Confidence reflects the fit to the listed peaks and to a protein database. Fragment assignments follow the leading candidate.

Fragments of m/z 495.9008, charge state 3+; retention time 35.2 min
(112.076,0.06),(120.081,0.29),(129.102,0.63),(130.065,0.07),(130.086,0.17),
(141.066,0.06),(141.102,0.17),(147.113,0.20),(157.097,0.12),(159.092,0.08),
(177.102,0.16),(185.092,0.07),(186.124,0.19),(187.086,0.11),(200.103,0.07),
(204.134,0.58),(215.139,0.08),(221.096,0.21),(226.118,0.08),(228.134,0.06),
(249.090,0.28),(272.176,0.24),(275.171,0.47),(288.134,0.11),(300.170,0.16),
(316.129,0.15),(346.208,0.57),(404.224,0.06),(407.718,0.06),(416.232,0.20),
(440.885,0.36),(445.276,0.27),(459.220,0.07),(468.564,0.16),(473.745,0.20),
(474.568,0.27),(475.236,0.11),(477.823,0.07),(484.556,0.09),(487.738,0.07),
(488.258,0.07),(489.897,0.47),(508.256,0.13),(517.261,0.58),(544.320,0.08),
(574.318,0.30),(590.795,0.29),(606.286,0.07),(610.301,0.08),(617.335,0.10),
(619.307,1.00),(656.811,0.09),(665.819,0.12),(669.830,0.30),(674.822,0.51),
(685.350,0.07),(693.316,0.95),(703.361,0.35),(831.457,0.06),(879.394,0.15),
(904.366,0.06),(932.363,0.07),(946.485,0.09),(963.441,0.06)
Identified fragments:
y1 +K: 147.113
y2 +G: 204.134
y3 +A: 275.171
y4 +A: 346.208
y5 +V: 445.276
y6 +E: 574.318
y7 +E: 703.361
y8 +K: 831.457
y8++: 416.232
y9 +D: 946.485
y9++: 473.745
y10++ +S: 517.261
y11++ +F: 590.795
y12++ +G: 619.307
y13++ +T: 669.830
b2 +M[Oxidation]T: 249.090
y1-H2O: 129.102
y1-NH3: 130.086
y2-H2O: 186.124
y7-H2O: 685.350
y8-NH3++: 407.718
y10-H2O++: 508.256
y12-H2O++: 610.301
b2-CH4SO: 185.092
a2: 221.096
prec-CH4SO+++: 474.568
prec-H2O+++: 489.897
int. AAG: 200.103
imm(F): 120.081
Suggested sequence: M[Oxidation]TGFSDKEEVAAGK
Confidence: 99%
Next best: none close
Mods: oxidation on M1; Elemental formula: C62H100N16O24S; Cleavages seen: 13 of 13; Source protein: DJ-1/PfpI domain-containing protein (CHLRE_01g004900v5, A0A2K3E4Y8); Protein positions: 156-169; Organism: Chlamydomonas reinhardtii; Order not fixed by the main ion series: none

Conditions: Species: Chlamydomonas reinhardtii. Experimental condition: material: soluble secretome of mating gametes; extract: SDS-PAGE gel slice, tryptic digest. Cleavage enzyme: trypsin. Acquisition was done on Orbitrap Fusion.